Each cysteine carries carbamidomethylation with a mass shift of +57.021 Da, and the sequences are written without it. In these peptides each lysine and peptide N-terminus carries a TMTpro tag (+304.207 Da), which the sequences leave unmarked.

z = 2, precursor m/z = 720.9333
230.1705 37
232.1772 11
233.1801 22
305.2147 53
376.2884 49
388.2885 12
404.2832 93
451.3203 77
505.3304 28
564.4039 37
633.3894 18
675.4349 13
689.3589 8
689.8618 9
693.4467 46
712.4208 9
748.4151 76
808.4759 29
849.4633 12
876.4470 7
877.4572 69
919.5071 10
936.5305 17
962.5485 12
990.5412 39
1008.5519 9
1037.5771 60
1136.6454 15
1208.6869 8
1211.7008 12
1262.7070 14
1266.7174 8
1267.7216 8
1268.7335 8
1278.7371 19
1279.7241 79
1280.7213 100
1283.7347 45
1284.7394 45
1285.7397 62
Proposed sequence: VTQDELK
P(correct): 99%
Elemental formula: C51[13C]14H111N11[15N]4O20 | Monoisotopic mass: 1439.8481 Da | Precursor mass error: +2.7 ppm | Bond coverage: 6 of 6 | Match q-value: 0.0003 | Species: Homo sapiens | Order taken from the database: none
Peaks accounted for: 404.2832: b1, 451.3203: y1, 748.4151: b4, 877.4572: b5, 1037.5771: y6, 305.2147: cleaved tag, 376.2884: a1, 693.4467: y3, 990.5412: b6, 564.4039: y2, 808.4759: y4, 505.3304: b2, 633.3894: b3, 936.5305: y5, 675.4349: y3-H2O, 849.4633: a5, 962.5485: a6, 919.5071: y5-NH3, 712.4208: p-NH3++

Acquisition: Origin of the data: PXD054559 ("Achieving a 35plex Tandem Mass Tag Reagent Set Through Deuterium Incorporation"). Source species: Homo sapiens. Sample details: material: cells. Proteolysis was carried out with trypsin. Fragmentation was done with HCD.